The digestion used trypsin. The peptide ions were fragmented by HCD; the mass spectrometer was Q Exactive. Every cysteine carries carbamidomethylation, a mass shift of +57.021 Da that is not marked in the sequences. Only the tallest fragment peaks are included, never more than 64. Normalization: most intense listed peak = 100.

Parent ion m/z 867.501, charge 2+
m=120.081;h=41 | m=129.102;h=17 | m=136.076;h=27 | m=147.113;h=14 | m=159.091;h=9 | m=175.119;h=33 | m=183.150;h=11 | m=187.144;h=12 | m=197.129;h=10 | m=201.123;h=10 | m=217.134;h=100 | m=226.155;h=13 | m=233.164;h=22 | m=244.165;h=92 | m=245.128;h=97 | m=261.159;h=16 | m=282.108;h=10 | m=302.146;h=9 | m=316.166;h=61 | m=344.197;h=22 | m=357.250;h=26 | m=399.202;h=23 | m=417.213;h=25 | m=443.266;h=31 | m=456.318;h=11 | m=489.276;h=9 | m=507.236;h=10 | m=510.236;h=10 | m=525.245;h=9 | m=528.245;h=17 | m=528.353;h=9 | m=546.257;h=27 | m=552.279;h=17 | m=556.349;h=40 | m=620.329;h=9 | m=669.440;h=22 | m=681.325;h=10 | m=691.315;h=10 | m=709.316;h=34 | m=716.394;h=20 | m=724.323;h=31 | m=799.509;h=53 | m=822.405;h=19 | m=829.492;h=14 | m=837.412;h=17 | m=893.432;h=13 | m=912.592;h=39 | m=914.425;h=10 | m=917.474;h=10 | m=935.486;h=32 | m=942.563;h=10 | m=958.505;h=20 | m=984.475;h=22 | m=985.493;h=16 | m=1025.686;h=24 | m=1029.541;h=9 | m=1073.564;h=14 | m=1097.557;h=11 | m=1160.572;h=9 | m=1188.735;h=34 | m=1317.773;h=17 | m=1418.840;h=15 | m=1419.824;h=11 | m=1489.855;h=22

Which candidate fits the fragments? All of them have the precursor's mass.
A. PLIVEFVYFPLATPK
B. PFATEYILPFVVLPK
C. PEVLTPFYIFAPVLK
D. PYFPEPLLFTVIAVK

Option: B; peptide: PFATEYILPFVVLPK. Count the b and y ions that match: 2 for A, 18 for B, 2 for C and 1 for D.

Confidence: 99%
Identified fragments:
- immonium F, 120.081
- y1-18, 129.102
- immonium Y, 136.076
- y1, 147.113
- a2, 217.134
- y2-18, 226.155
- y2, 244.165
- b2, 245.128
- b3, 316.166
- internal PFV, 344.197
- y3, 357.250
- b4-18, 399.202
- b4, 417.213
- internal PFVV, 443.266
- y4, 456.318
- b5-18, 528.245
- b5, 546.257
- internal PFVVL, 556.349
- a6, 681.325
- b6-18, 691.315
- b6, 709.316
- y7, 799.509
- b7, 822.405
- y8, 912.592
- b8-18, 917.474
- b8, 935.486
- y9, 1025.686
- y10, 1188.735
- y11, 1317.773
- y12, 1418.840
- y13, 1489.855